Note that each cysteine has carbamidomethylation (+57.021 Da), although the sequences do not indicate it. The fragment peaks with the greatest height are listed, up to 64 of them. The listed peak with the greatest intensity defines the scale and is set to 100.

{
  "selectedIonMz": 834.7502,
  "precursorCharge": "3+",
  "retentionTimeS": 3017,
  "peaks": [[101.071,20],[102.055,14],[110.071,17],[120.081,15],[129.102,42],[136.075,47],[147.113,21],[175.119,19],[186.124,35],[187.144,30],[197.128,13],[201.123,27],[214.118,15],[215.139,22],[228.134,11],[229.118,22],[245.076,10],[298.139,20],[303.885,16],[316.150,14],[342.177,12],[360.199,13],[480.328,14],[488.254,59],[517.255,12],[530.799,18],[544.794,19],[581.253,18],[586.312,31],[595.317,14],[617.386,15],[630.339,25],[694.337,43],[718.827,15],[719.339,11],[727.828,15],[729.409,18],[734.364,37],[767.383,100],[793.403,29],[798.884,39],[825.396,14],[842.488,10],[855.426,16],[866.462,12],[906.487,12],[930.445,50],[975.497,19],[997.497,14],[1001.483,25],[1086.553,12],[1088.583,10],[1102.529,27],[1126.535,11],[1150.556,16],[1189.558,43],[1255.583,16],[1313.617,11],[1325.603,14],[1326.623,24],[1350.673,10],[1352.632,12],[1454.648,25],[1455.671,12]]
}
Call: RIPIHNEDITYDELVLMM(+15.99)QR [low] or RIPIHNEDITYDELVLM(+15.99)MQR [very low]
Protein's organism: Homo sapiens
Peak labels under the best match:
101.071  imm Q
102.055  imm E
110.071  imm H
136.075  imm Y
175.119  y1
480.328  b4
488.254  b8(2+)
517.255  y4-CH4SO
544.794  b9(2+)
581.253  y4
586.312  b10-H2O(2+)
595.317  b10(2+)
617.386  b5
630.339  y5-CH4SO
694.337  y5
729.409  y6-CH4SO
734.364  b12(2+)
793.403  y6
798.884  b13(2+)
842.488  y7-CH4SO
855.426  b14(2+)
906.487  y7
975.497  b8
1086.553  y9-CH4SO
1088.583  b9
1150.556  y9
1313.617  y10
1350.673  y11-CH4SO

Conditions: The sample material stems from Homo sapiens. Conditions of this sample: material: right atrium biopsy; clinical group: mitral valve regurgitation; fraction: 1. Enzyme: trypsin. Fragment spectra were generated by HCD and measured on Q Exactive.